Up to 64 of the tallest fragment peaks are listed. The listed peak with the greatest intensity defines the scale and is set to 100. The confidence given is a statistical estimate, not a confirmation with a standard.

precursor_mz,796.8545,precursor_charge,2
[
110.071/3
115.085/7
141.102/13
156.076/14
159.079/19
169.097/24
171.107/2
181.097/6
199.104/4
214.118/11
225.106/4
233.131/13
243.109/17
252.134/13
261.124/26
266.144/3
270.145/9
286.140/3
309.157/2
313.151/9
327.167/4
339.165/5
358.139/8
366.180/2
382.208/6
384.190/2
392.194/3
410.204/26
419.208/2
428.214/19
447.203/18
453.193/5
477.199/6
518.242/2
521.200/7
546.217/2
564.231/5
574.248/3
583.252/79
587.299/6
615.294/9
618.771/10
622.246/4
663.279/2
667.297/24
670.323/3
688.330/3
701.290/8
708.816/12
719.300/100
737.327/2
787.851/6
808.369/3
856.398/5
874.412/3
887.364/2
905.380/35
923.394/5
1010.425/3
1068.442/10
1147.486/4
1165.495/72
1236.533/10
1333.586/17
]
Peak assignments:
| m/z | ion |
|---|---|
| 156.076 | y(1) +H |
| 243.109 | y(2) +S |
| 358.139 | y(3) +D |
| 521.200 | y(4) +Y |
| 622.246 | y(5) +T |
| 719.300 | y(6) +P |
| 905.380 | y(7) +W |
| 453.193 | y(7)^2+ |
| 1068.442 | y(8) +Y |
| 1165.495 | y(9) +P |
| 583.252 | y(9)^2+ |
| 1236.533 | y(10) +A |
| 618.771 | y(10)^2+ |
| 1333.586 | y(11) +P |
| 667.297 | y(11)^2+ |
| 159.079 | b(2) +TG |
| 428.214 | b(5) +TPA |
| 688.330 | b(7) +PY |
| 874.412 | b(8) +W |
| 701.290 | y(6)-18 |
| 887.364 | y(7)-18 |
| 1147.486 | y(9)-18 |
| 574.248 | y(9)-18^2+ |
| 708.816 | y(12)-18^2+ |
| 737.327 | y(13)-18^2+ |
| 339.165 | b(4)-18 |
| 410.204 | b(5)-18 |
| 670.323 | b(7)-18 |
| 856.398 | b(8)-18 |
| 787.851 | prec-18^2+ |
| 141.102 | internal PA-28 |
| 169.097 | internal PA |
| 233.131 | internal PY-28 |
| 252.134 | internal TPA-18 |
| 261.124 | internal PY |
| 270.145 | internal TPA |
| 327.167 | internal GTPA |
| 447.203 | internal PYW |
| 477.199 | internal PTYD |
| 518.242 | internal APYW |
| 564.231 | internal PTYDS |
| 615.294 | internal PAPYW |
| 808.369 | internal PYWPTY |
| 110.071 | immonium H |
Potential peptides:
#1 TGTPAPYWPTYDSH (confidence 0.99)
Modifications: none
Chemical formula: C74H97N17O23
Bond coverage: 12 of 13
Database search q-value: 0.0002
Protein's organism: Heligmosomoides polygyrus
Cleavage: one end was not made by the enzyme
Stretches of unproven order: T1-G2

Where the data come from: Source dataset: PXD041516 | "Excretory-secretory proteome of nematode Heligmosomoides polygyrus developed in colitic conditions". Sample species: Heligmosomoides polygyrus bakeri. Recorded for this sample: material: excretory-secretory products; time: L4 stage (6 days post infection). The digestion used trypsin. The instrument was LTQ Orbitrap Elite.